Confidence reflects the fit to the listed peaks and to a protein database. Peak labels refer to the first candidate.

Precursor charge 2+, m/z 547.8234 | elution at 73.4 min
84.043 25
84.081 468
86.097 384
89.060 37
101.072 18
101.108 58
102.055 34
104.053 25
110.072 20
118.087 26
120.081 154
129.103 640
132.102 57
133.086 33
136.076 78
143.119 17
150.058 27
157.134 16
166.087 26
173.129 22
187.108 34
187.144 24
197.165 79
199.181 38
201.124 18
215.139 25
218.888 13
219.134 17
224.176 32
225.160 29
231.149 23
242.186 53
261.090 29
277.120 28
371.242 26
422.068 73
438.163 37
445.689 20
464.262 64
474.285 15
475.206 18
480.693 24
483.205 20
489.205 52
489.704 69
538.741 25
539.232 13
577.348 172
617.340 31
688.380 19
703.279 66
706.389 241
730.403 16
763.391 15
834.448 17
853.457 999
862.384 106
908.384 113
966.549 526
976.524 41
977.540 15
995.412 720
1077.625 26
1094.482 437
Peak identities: 84.043 (imm(E-H2O)), 84.081 (imm(K-NH3)), 86.097 (imm(L/I)), 101.108 (a1), 102.055 (imm(E)), 120.081 (imm(F)), 166.087 (y1), 224.176 (b2-H2O), 225.160 (b2-NH3), 242.186 (b2), 277.120 (int(FE)), 371.242 (b3-H2O), 464.262 (y4), 577.348 (y5), 688.380 (y6-H2O), 706.389 (y6), 853.457 (y7), 966.549 (y8)
Proposed sequence: KLFELARAF (99%)
Mass error: +3.5 ppm
Explained intensity: 50%
Bonds covered: 6 of 8
Protein: CUE domain-containing protein 1 (CUEDC1, Q9NWM3)
Organism: Homo sapiens

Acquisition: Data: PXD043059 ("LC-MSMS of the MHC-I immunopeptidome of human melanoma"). Biological source: Homo sapiens. Experimental condition: extract: MHC class I immunoprecipitated peptides. Sample preparation did not include digestion with a protease. Source instrument: orbitrap.